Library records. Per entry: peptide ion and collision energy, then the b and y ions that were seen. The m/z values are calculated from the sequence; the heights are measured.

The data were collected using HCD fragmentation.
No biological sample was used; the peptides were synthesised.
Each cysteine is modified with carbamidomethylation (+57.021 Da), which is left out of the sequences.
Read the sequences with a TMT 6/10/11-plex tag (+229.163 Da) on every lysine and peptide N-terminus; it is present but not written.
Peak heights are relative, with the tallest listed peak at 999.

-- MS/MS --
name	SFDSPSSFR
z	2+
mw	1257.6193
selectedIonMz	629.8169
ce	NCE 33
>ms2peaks
1. [175.119]=428 (y1)
2. [317.202]=214 (b1)
3. [579.298]=999 (b3)
4. [593.304]=71 (y5)
5. [666.330]=143 (b4)
6. [680.336]=785 (y6)
7. [937.446]=71 (b7)

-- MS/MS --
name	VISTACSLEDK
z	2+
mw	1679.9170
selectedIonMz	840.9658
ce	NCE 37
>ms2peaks
1. [329.239]=969 (b1)
2. [376.276]=999 (y1)
3. [442.323]=519 (b2)
4. [491.303]=280 (y2)
5. [529.355]=280 (b3)
6. [620.345]=210 (y3)
7. [630.402]=220 (b4)
8. [701.440]=200 (b5)
9. [733.429]=100 (y4)
10. [820.461]=170 (y5)
11. [861.470]=150 (b6)
12. [948.502]=140 (b7)
13. [980.492]=190 (y6)
14. [1051.529]=170 (y7)
15. [1061.586]=80 (b8)
16. [1152.577]=120 (y8)
17. [1190.629]=90 (b9)
18. [1239.609]=270 (y9)
19. [1305.656]=210 (b10)
20. [1352.693]=250 (y10)

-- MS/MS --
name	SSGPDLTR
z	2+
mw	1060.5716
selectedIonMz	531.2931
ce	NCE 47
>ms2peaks
1. [175.119]=889 (y1)
2. [276.167]=100 (y2)
3. [317.202]=220 (b1)
4. [389.251]=729 (y3)
5. [404.234]=160 (b2)
6. [461.256]=390 (b3)
7. [658.352]=50 (y6)
8. [673.335]=999 (b5)
9. [745.384]=100 (y7)
10. [786.419]=60 (b6)

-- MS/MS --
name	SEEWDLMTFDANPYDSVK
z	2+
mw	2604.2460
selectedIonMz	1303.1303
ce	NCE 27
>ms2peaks
1. [317.202]=40 (b1)
2. [376.276]=470 (y1)
3. [446.245]=100 (b2)
4. [475.344]=100 (y2)
5. [562.376]=999 (y3)
6. [575.287]=210 (b3)
7. [677.403]=110 (y4)
8. [761.367]=140 (b4)
9. [876.394]=639 (b5)
10. [937.519]=529 (y6)
11. [989.478]=260 (b6)
12. [1051.562]=180 (y7)
13. [1120.518]=290 (b7)
14. [1122.599]=470 (y8)
15. [1221.566]=120 (b8)
16. [1237.626]=170 (y9)
17. [1368.634]=70 (b9)
18. [1384.695]=100 (y10)
19. [1483.661]=270 (b10)
20. [1485.742]=160 (y11)
21. [1554.698]=60 (b11)
22. [1668.741]=90 (b12)
23. [1729.867]=90 (y13)

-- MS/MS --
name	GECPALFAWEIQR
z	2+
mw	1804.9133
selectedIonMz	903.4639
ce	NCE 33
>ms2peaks
1. [175.119]=874 (y1)
2. [287.192]=375 (b1)
3. [303.178]=250 (y2)
4. [416.234]=874 (b2)
5. [545.304]=125 (y4)
6. [576.265]=999 (b3)
7. [731.383]=125 (y5)
8. [744.355]=500 (b5)
9. [802.421]=250 (y6)
10. [857.439]=749 (b6)
11. [949.489]=250 (y7)
12. [1004.507]=375 (b7)
13. [1062.573]=125 (y8)
14. [1075.544]=500 (b8)
15. [1230.663]=500 (y10)
16. [1261.624]=125 (b9)
17. [1390.666]=375 (b10)

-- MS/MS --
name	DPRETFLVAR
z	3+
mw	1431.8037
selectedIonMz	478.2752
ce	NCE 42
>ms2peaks
1. [175.119]=270 (y1)
2. [246.156]=30 (y2)
3. [345.197]=999 (b1)
4. [458.309]=50 (y4)
5. [488.258]=40 (b6²⁺)
6. [496.288]=20 (y8²⁺)
7. [544.814]=330 (y9²⁺)
8. [605.377]=40 (y5)
9. [706.425]=50 (y6)
10. [835.467]=70 (y7)

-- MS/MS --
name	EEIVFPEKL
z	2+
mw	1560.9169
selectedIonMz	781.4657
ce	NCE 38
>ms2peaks
1. [358.231]=10 (y4²⁺)
2. [359.213]=420 (b1)
3. [488.255]=999 (b2)
4. [489.360]=340 (y2)
5. [601.339]=749 (b3)
6. [618.402]=50 (y3)
7. [700.408]=769 (b4)
8. [715.455]=939 (y4)
9. [715.918]=100 (b8²⁺)
10. [847.476]=410 (b5)
11. [862.524]=370 (y5)
12. [961.592]=140 (y6)
13. [1073.572]=40 (b7)
14. [1074.676]=60 (y7)
15. [1203.719]=40 (y8)

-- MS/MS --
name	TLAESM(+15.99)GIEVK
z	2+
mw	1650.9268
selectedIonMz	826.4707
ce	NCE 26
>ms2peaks
1. [331.218]=470 (b1)
2. [376.276]=999 (y1)
3. [444.302]=519 (b2)
4. [475.344]=649 (y2)
5. [515.339]=539 (b3)
6. [604.387]=509 (y3)
7. [644.382]=749 (b4)
8. [717.471]=100 (y4)
9. [731.414]=310 (b5)
10. [774.492]=420 (y5)
11. [878.449]=160 (b6)
12. [921.528]=120 (y6)
13. [1008.560]=380 (y7)
14. [1048.555]=220 (b8)
15. [1137.602]=220 (y8)
16. [1177.597]=300 (b9)
17. [1208.639]=240 (y9)
18. [1276.666]=290 (b10)
19. [1321.724]=160 (y10)

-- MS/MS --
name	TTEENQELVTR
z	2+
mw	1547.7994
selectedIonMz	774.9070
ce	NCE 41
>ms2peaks
1. [175.119]=999 (y1)
2. [276.167]=240 (y2)
3. [331.218]=400 (b1)
4. [375.235]=150 (y3)
5. [432.266]=280 (b2)
6. [488.319]=509 (y4)
7. [561.308]=679 (b3)
8. [617.362]=110 (y5)
9. [690.351]=669 (b4)
10. [745.420]=140 (y6)
11. [804.394]=509 (b5)
12. [859.463]=390 (y7)
13. [932.452]=400 (b6)
14. [988.506]=320 (y8)
15. [1061.495]=759 (b7)
16. [1117.548]=150 (y9)
17. [1174.579]=220 (b8)
18. [1218.596]=280 (y10)
19. [1273.647]=50 (b9)
20. [1374.695]=190 (b10)

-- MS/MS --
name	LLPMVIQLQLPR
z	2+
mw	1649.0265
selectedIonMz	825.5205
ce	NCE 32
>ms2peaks
1. [175.119]=20 (y1)
2. [272.172]=60 (y2)
3. [343.254]=549 (b1)
4. [385.256]=30 (y3)
5. [456.338]=749 (b2)
6. [513.314]=30 (y4)
7. [553.391]=10 (b3)
8. [597.855]=20 (y10²⁺)
9. [626.398]=20 (y5)
10. [654.397]=30 (y11²⁺)
11. [684.432]=50 (b4)
12. [754.457]=40 (y6)
13. [783.500]=100 (b5)
14. [867.541]=70 (y7)
15. [896.584]=70 (b6)
16. [966.609]=50 (y8)
17. [1024.643]=50 (b7)
18. [1097.650]=40 (y9)
19. [1137.727]=30 (b8)
20. [1194.703]=999 (y10)
21. [1265.785]=50 (b9)
22. [1307.787]=280 (y11)
23. [1378.869]=40 (b10)

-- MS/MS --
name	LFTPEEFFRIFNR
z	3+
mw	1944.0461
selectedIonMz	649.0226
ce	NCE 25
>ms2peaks
1. [175.119]=220 (y1)
2. [289.162]=60 (y2)
3. [343.254]=140 (b1)
4. [490.323]=90 (b2)
5. [500.280]=500 (y7²⁺)
6. [549.314]=170 (y4)
7. [564.801]=999 (y8²⁺)
8. [591.370]=200 (b3)
9. [698.877]=100 (b9²⁺)
10. [728.373]=100 (y11²⁺)
11. [755.419]=90 (b10²⁺)
12. [801.907]=290 (y12²⁺)
13. [817.466]=529 (b5)
14. [828.953]=80 (b11²⁺)
15. [885.974]=569 (b12²⁺)
16. [946.508]=370 (b6)
17. [1093.577]=70 (b7)

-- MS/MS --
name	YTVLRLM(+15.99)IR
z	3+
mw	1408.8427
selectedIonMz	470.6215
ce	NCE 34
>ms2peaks
1. [175.119]=666 (y1)
2. [431.771]=666 (b5²⁺)
3. [494.281]=999 (b2)
4. [561.831]=666 (b7²⁺)
5. [593.350]=999 (b3)